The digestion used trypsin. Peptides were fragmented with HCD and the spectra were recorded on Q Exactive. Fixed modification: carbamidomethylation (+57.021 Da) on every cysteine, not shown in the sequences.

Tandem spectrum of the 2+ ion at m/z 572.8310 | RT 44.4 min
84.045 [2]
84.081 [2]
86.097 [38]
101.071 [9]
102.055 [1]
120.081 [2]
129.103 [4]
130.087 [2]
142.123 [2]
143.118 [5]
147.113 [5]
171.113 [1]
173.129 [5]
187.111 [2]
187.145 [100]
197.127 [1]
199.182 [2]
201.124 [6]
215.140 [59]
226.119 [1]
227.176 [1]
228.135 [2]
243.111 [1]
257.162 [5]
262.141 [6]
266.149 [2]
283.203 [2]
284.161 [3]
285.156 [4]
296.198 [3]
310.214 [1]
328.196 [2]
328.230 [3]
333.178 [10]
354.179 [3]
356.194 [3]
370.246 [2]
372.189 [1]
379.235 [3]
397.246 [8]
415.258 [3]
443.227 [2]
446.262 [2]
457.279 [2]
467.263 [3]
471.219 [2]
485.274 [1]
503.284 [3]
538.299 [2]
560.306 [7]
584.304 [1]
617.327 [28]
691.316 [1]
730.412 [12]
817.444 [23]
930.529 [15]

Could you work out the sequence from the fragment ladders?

Neutral precursor mass: 1143.647 Da, from m/z 572.8310 at charge 2+.

From a start of water plus a proton (19.018), the y ions read from the C-terminal end:
y1 147.113: +128.095 = K
y2 262.141: +115.028 = D
y3 333.178: +71.037 = A
y4 446.262: +113.084 = L/I
y5 503.284: +57.022 = G
y6 560.306: +57.022 = G
y7 617.327: +57.021 = G
y8 730.412: +113.085 = L/I
y9 817.444: +87.032 = S
y10 930.529: +113.085 = L/I
Whole peptide (MH+) minus the last y ion: 214.13 = a mass that would fit L/I + T

b ladder as read from the N-terminus, with a proton (1.007) as the base:
b2 215.140: +214.133 = a mass that would fit L/I + T
b4 415.258: +200.118 = a mass that would fit L/I + S, or T + V

These singly charged ions give only part of the sequence: <gap 214.133>LSLGGGLADK. L is written for L/I.

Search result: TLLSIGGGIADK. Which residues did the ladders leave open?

214.133 Da is TL, whose residues add up to 214.132.
Calculated mass 1143.650 Da; observed 1143.647 Da.

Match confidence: firm, 99%
What each peak is:
147.113	y1
262.141	y2
333.178	y3
446.262	y4
503.284	y5
560.306	y6
617.327	y7
730.412	y8
817.444	y9
930.529	y10
215.140	b2
415.258	b4
129.103	y1-H2O
130.087	y1-NH3
485.274	y5-H2O
197.127	b2-H2O
310.214	b3-H2O
397.246	b4-H2O
187.145	a2
143.118	internal IG-CO
171.113	internal IG
173.129	internal LS-CO
199.182	internal LL-CO
201.124	internal LS
227.176	internal LL
228.135	internal IGG
285.156	internal IGGG
84.081	Imm-K-NH3
86.097	Imm-L/I